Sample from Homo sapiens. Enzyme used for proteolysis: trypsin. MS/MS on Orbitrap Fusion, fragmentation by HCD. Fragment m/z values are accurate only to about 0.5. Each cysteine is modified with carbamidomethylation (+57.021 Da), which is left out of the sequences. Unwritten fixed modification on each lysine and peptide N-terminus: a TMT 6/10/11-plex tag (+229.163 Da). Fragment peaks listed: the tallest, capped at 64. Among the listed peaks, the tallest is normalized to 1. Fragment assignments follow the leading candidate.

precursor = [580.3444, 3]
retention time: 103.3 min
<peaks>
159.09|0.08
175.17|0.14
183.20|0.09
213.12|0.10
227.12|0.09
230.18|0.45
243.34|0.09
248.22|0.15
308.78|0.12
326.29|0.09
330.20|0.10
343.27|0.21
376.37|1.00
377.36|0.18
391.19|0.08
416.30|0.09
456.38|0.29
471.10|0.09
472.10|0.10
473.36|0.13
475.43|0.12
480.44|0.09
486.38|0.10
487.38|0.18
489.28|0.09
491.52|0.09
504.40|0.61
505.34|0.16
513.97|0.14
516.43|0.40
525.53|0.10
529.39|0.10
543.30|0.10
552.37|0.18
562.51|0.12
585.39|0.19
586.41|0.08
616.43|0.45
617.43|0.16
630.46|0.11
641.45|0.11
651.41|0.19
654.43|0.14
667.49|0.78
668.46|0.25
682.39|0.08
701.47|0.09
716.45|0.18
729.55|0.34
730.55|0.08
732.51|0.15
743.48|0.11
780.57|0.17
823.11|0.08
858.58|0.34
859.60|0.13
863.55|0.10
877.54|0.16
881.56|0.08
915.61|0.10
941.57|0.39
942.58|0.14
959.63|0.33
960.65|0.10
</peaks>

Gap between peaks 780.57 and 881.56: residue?
The gap equals 100.99 and corresponds to threonine (T), which has a residue mass of 101.05.

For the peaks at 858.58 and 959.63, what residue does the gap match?
The gap comes to 101.05. The residue that fits is threonine (T), residue mass 101.05.

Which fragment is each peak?
376.37 [y1] | 504.40 [y2] | 667.49 [y3] | 780.57 [y4] | 881.56 [y5] | 562.51 [y7(2+)] | 343.27 [b1] | 456.38 [b2] | 616.43 [b3] | 729.55 [b4] | 858.58 [b5] | 959.63 [b6] | 480.44 [b6(2+)] | 682.39 [b9(2+)] | 486.38 [y2-H2O] | 487.38 [y2-NH3] | 941.57 [b6-H2O] | 377.36 [y1+i] | 505.34 [y2+i] | 617.43 [b3+i] | 668.46 [y3+i] | 730.55 [b4+i] | 859.60 [b5+i] | 942.58 [b6-H2O+i] | 960.65 [b6+i]

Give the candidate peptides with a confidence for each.
LLCLETIYQK (99%)

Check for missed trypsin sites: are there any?
No.

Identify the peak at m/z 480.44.
mz=480.44; ion=b6(2+); description=the first 6 residues (LLCLET), charge 2+